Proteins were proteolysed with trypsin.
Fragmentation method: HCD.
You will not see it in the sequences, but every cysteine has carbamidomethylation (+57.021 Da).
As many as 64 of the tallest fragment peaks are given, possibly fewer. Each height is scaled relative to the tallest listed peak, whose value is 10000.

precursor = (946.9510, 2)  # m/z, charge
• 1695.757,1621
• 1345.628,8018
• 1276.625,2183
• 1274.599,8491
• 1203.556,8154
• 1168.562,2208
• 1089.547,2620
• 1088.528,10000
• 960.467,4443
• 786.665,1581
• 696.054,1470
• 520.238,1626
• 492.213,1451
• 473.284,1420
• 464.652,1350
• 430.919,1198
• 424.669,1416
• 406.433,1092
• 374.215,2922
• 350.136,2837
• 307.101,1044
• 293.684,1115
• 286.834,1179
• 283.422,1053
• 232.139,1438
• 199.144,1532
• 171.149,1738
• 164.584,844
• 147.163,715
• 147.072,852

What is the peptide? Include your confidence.
VVSDFAAN[Deamidated]GATEQEVAAGR
Probability: 0.99

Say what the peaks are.
171.15 (a2), 199.14 (b2), 232.14 (y2), 350.14 (int(SDF)), 374.22 (y4), 473.28 (y5), 960.47 (y9), 1088.53 (y11), 1203.56 (y12), 1274.60 (y13), 1345.63 (y14)